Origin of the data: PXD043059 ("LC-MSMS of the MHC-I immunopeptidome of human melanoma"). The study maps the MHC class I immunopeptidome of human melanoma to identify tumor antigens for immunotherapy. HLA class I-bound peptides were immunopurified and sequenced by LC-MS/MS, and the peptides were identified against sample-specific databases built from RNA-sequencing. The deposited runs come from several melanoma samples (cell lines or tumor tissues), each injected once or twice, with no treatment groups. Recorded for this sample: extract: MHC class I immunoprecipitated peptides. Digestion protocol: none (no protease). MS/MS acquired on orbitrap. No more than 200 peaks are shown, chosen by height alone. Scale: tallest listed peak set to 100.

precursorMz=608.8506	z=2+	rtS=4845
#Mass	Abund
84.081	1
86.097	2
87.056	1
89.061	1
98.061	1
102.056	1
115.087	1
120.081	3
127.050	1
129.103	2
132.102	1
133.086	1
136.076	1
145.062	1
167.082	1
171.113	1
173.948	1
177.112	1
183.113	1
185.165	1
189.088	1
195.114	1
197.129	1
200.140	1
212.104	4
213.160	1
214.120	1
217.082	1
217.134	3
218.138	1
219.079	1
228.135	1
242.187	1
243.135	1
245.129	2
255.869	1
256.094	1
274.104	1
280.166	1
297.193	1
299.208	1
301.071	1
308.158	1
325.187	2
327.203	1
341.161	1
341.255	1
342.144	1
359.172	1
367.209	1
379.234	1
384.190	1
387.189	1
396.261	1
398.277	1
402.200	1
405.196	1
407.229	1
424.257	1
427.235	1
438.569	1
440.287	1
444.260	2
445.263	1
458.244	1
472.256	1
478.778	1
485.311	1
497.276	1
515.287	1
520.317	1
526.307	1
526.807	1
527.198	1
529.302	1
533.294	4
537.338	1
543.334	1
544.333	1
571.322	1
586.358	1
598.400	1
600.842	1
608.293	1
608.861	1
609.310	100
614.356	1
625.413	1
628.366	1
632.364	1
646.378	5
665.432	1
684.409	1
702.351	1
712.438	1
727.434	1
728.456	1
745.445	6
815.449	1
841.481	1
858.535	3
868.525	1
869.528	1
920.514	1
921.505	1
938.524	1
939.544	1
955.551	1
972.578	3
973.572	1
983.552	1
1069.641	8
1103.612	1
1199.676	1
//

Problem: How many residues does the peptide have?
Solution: 11 amino acid residues.

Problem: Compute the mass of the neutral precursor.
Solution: Computed: 1215.687 Da. Method: (m/z − 1.00728) × 2.

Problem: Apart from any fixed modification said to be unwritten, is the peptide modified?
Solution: No modifications to list.

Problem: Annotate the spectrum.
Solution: y1 = 132.102; y4 = 405.196; y5 = 533.294; y6 = 646.378; y7 = 745.445; y8 = 858.535; y9 = 972.578; y10 = 1069.641; b2 = 245.129; b3 = 359.172; b4 = 472.256; b5 = 571.322; b6 = 684.409; b9²⁺ = 478.778; y2-H2O = 243.135; y4-H2O = 387.189; y5-H2O = 515.287; y6-H2O = 628.366; y7-H2O = 727.434; y9-NH3 = 955.551; y10-H2O²⁺ = 526.307; y10-NH3²⁺ = 526.807; b3-H2O = 341.161; b3-NH3 = 342.144; b9-NH3 = 939.544; a2 = 217.134; a4 = 444.260; a5 = 543.334; int GS-H2O = 127.050; int GS = 145.062; int IV-CO = 185.165; int SE-CO = 189.088; int NI-CO = 200.140; int PN = 212.104; int IV = 213.160; int SE = 217.082; int NI = 228.135; int IK = 242.187; int GSE-H2O = 256.094; int GSE = 274.104; int IKG = 299.208; int PNI = 325.187; int NIV = 327.203; int VIK = 341.255; int VIKG = 398.277; int KGSE = 402.200; int PNIV = 424.257; int NIVI = 440.287; int PNIVI = 537.338; int PNIVIK = 665.432; imm K-NH3 = 84.081; imm L/I = 86.097; imm N = 87.056; imm E = 102.056; imm F = 120.081; a2 isotope = 218.138; a4 isotope = 445.263; a5 isotope = 544.333

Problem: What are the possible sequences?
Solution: FPNIVIKGSEL
Chance of being right: 0.99
Alternative assignments: none

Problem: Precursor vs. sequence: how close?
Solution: Calculated m/z 608.8504 implies an error of +0.3 ppm.

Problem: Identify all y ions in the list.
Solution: y1, y4, y5, y6, y7, y8, y9 and y10.

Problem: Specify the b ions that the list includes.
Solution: b2, b3, b4, b5, b6 and b9.

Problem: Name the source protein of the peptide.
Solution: Pre-mRNA-processing-splicing factor 8 (PRPF8, Q6P2Q9), residues 1879 to 1889.